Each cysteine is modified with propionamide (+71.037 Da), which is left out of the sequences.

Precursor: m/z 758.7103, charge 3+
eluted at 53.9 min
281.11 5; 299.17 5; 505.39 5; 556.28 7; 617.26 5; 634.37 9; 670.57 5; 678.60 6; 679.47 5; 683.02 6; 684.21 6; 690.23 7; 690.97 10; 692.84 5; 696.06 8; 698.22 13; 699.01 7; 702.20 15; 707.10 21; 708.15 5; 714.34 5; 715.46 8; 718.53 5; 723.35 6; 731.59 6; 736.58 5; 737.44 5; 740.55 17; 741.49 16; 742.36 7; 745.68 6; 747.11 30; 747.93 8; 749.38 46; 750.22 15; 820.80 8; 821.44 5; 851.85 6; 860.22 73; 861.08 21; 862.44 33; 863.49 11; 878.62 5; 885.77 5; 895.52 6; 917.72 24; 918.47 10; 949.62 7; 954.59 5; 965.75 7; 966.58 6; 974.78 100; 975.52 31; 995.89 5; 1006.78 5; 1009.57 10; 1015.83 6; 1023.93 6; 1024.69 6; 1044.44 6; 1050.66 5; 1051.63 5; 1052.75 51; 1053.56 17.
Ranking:
1) GLGVNDPELKQNFLDEQMAR: 99%
PTMs: none
Theoretical neutral mass: 2273.1110 Da
Intensity explained: 56%
Observed mass: 2273.109 Da
Order not fixed by the main ion series: G1-L2, G3-V4, P7-E8, K10-N12, E16-Q17, M18-A19
Identified fragments:
556.28	b(6)
634.37	y(5)
702.20	y(18)+++
707.10	b(13)++
747.11	y(12)++
749.38	y(6)
750.22	y(6) isotope
860.22	y(14)++
862.44	y(7)
863.49	y(7) isotope
895.52	b(9)
917.72	y(15)++
949.62	b(17)++
974.78	y(16)++
1009.57	y(8)
1050.66	b(19)++
1052.75	y(18)++

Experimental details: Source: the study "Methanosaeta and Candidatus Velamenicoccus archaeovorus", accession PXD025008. Experimental condition: run type: fraction series; organism: Methanosaeta and Candidatus Velamenicoccus archaeovorus (enrichment culture); material: cells; medium: methanogenic medium with limonene as carbon source; extract: 10 000 S pellet (10kS cells); fraction: gel slice 10. Digestion protease: trypsin. MS instrument: LTQ Orbitrap Velos | fragmentation: CID. MS2 resolution: low (0.5 m/z tolerance).